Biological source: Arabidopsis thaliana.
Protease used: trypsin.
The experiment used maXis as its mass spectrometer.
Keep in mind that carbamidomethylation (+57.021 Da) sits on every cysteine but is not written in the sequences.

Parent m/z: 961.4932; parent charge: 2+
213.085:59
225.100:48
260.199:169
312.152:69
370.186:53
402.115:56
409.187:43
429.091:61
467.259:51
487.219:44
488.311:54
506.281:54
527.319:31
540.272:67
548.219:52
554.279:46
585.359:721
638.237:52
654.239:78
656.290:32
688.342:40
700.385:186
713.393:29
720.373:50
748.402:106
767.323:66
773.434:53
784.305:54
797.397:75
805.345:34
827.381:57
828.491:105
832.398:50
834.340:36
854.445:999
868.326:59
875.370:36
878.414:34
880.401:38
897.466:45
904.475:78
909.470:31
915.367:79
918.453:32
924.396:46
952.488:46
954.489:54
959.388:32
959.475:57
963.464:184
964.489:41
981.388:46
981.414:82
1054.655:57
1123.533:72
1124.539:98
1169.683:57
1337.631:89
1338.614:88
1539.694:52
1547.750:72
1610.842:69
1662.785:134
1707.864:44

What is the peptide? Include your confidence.
  DVPDYYDIIKDPIDLK (confident, 99%)

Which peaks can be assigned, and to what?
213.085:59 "int PD"
225.100:48 "n/a"
260.199:169 "y2+"
312.152:69 "b3+"
370.186:53 "n/a"
402.115:56 "n/a"
409.187:43 "n/a"
429.091:61 "n/a"
467.259:51 "n/a"
487.219:44 "n/a"
488.311:54 "y4+"
506.281:54 "n/a"
527.319:31 "n/a"
540.272:67 "n/a"
548.219:52 "n/a"
554.279:46 "n/a"
585.359:721 "y5+"
638.237:52 "n/a"
654.239:78 "int PDYYD"
656.290:32 "n/a"
688.342:40 "n/a"
700.385:186 "y6+"
713.393:29 "n/a"
720.373:50 "n/a"
748.402:106 "y12++"
767.323:66 "int PDYYDI"
773.434:53 "n/a"
784.305:54 "n/a"
797.397:75 "y13-NH3++"
805.345:34 "n/a"
827.381:57 "n/a"
828.491:105 "y7+"
832.398:50 "n/a"
834.340:36 "n/a"
854.445:999 "y14++"
868.326:59 "b7+"
875.370:36 "n/a"
878.414:34 "n/a"
880.401:38 "n/a"
897.466:45 "n/a"
904.475:78 "n/a"
909.470:31 "n/a"
915.367:79 "n/a"
918.453:32 "n/a"
924.396:46 "n/a"
952.488:46 "precursor-H2O++"
954.489:54 "n/a"
959.388:32 "n/a"
959.475:57 "n/a"
963.464:184 "n/a"
964.489:41 "n/a"
981.388:46 "n/a"
981.414:82 "b8+"
1054.655:57 "y9+"
1123.533:72 "n/a"
1124.539:98 "n/a"
1169.683:57 "y10+"
1337.631:89 "b11+"
1338.614:88 "n/a"
1539.694:52 "n/a"
1547.750:72 "b13+"
1610.842:69 "y13+"
1662.785:134 "b14+"
1707.864:44 "y14+"